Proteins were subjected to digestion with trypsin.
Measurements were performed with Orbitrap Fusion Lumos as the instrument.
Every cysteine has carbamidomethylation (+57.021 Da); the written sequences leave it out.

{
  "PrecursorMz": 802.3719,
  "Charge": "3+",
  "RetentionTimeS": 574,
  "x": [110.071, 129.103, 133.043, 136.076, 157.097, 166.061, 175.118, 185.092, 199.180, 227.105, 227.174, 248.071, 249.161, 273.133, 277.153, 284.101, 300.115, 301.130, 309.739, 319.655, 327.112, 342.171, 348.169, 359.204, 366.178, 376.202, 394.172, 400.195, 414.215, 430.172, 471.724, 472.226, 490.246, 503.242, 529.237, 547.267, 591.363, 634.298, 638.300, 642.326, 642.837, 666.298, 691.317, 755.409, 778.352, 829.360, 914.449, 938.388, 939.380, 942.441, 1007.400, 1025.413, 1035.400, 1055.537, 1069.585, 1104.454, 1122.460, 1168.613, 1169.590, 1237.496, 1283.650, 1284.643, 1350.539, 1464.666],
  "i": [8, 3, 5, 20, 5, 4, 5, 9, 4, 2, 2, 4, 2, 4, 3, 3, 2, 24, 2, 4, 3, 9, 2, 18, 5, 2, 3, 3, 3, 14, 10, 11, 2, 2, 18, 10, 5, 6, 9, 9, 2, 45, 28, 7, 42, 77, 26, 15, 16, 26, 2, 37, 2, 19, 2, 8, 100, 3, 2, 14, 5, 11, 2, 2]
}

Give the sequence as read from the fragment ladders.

Precursor m/z = 802.3719, charge = 3+, neutral mass = 2404.094 Da.

y series, read from the C-terminus, beginning at water plus a proton (19.018):
y1 175.118: +156.100 = R
y3 359.204: +184.086 = a gap that fits P + S (order open)
y4 490.246: +131.042 = M
y5 547.267: +57.021 = G
y6 634.298: +87.031 = S
y7 691.317: +57.019 = G
y8 778.352: +87.035 = S
y9 938.388: +160.036 = C(+57.02)
y10 1025.413: +87.025 = S
y11 1122.460: +97.047 = P
y12 1237.496: +115.036 = D
Last y ion to whole peptide (MH+): 1167.61 = a gap, left open

For the b series, read from the N-terminus and start from a proton (1.007):
b2 301.130: +300.123 = a gap that fits H + Y, or N + W (order open)
b3 430.172: +129.042 = E
b4 529.237: +99.065 = V
b5 666.298: +137.061 = H
b6 829.360: +163.062 = Y
b7 942.441: +113.081 = L/I
b8 1055.537: +113.096 = L/I
b9 1168.613: +113.076 = L/I
b10 1283.650: +115.037 = D

So far the sequence reads [300.123]EVHYLLLDPSCSGSGM[184.086]R, with masses in place of the unread parts. Any L could be I.

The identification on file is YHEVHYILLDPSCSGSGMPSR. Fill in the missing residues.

300.123 Da is YH, whose residues add up to 300.122.
184.086 Da is PS, whose residues add up to 184.085.
Its calculated mass is 2404.094 Da, and the precursor gives 2404.094.

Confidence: confident
Ion assignments: imm(H) 110.07, imm(C(cam)) 133.04, imm(Y) 136.08, internal PS-CO 157.10, y1 175.12, internal PS 185.09, internal IL-CO 199.18, internal IL 227.17, internal SC 248.07, internal YI-CO 249.16, a2 273.13, internal YI 277.15, b2 301.13, y3-NH3 342.17, internal HEV-H2O 348.17, y3 359.20, internal HEV 366.18, internal VHY 400.20, internal HYI 414.22, b3 430.17, b7 2+ 471.72, y4-H2O 472.23, y4 490.25, b4 529.24, y5 547.27, y6 634.30, a5 638.30, b10 2+ 642.33, b5 666.30, y7 691.32, y8 778.35, b6 829.36, a7 914.45, y9 938.39, b7 942.44, y10-H2O 1007.40, y10 1025.41, b8 1055.54, y11-H2O 1104.45, y11 1122.46, b9 1168.61, y12 1237.50, b10 1283.65